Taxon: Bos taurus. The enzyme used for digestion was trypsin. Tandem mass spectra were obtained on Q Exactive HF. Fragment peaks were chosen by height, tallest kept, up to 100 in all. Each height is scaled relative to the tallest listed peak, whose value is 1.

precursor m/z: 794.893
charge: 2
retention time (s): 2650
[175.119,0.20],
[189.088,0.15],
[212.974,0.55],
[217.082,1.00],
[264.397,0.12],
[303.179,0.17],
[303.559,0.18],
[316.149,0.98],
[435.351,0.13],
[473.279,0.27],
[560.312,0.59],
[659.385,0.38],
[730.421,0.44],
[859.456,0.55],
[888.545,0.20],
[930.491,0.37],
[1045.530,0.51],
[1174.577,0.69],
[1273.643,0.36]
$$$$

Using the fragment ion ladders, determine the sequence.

The precursor is at m/z 794.893, its charge is 2+, and its neutral mass is 1587.771 Da.

y-ion ladder, read starting at the C-terminus, from H2O plus a proton (19.018):
y1 175.119: +156.101 = R
y2 303.179: +128.060 = Q
y4 473.279: +170.100 = a gap that could be A + V, or G + L/I
y5 560.312: +87.033 = S
y6 659.385: +99.073 = V
y7 730.421: +71.036 = A
y8 859.456: +129.035 = E
y9 930.491: +71.035 = A
y10 1045.530: +115.039 = D
y11 1174.577: +129.047 = E
y12 1273.643: +99.066 = V
End of the y ladder to MH+: 315.14 = a gap that could be E + W

b series, read from the N-terminus, beginning at a proton (1.007):
b2 217.082: +216.075 = a gap that could be D + T, or E + S
b3 316.149: +99.067 = V

Putting the steps together: <gap 216.075>VVEDAEAVS<gap 170.100>QR. This is not a full sequence.

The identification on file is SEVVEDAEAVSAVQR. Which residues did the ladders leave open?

216.075 = SE (calculated 216.075)
170.100 = AV (calculated 170.106)
The peptide's calculated mass is 1587.774 Da.

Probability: 99%
Peak labels: 175.119 -> y_1; 303.179 -> y_2; 473.279 -> y_4; 560.312 -> y_5; 659.385 -> y_6; 730.421 -> y_7; 859.456 -> y_8; 930.491 -> y_9; 1045.530 -> y_10; 1174.577 -> y_11; 1273.643 -> y_12; 217.082 -> b_2; 316.149 -> b_3; 189.088 -> a_2